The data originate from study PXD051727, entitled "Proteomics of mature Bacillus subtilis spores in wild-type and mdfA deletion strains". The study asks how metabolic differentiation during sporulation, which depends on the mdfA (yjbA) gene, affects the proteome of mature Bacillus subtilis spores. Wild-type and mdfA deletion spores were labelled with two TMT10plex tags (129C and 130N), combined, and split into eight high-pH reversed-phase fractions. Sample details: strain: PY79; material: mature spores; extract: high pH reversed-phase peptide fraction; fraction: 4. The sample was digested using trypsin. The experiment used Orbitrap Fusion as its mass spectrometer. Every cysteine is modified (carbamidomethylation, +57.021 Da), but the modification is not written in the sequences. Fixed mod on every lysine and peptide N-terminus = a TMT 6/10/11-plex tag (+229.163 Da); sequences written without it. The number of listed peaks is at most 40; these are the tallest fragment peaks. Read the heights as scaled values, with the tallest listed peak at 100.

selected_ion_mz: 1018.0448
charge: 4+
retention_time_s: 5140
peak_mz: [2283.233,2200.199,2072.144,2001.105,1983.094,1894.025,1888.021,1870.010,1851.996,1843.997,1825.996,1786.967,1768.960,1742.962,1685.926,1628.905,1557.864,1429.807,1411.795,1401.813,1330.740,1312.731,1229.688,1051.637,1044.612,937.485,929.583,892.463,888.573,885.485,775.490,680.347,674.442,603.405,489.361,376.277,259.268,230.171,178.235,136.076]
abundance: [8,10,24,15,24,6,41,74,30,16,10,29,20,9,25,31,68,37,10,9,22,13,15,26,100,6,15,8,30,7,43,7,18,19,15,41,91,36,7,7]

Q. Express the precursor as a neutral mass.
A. By the relation M = (m/z − 1.00728) × 4, M is 4068.150 Da.

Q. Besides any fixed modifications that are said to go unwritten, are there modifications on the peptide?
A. Yes, this peptide carries deamidation on N5 and oxidation on M21.

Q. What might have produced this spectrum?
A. NEVKN(deam)GQTVQAGTTIAQTIDM(ox)DNLYITANIK
Conf.: strong, 95%

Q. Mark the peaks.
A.
136.076 imm Y
230.171 cleaved tag
376.277 y1
489.361 y2
603.405 y3
674.442 y4
775.490 y5
885.485 b13-NH3^2
888.573 y6
929.583 b4
1044.612 b5
1051.637 y7
1229.688 b7
1312.731 b8-H2O
1330.740 b8
1401.813 a9
1411.795 b9-H2O
1429.807 b9
1557.864 b10
1628.905 b11
1685.926 b12
1786.967 b13
1888.021 b14
1983.094 b15-H2O
2001.105 b15
2072.144 b16
2200.199 b17
2283.233 y18

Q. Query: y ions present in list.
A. y1, y2, y3, y4, y5, y6, y7 and y18.

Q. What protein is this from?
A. Putative efflux system component YhbJ (yhbJ, O31593), residues 107 to 137.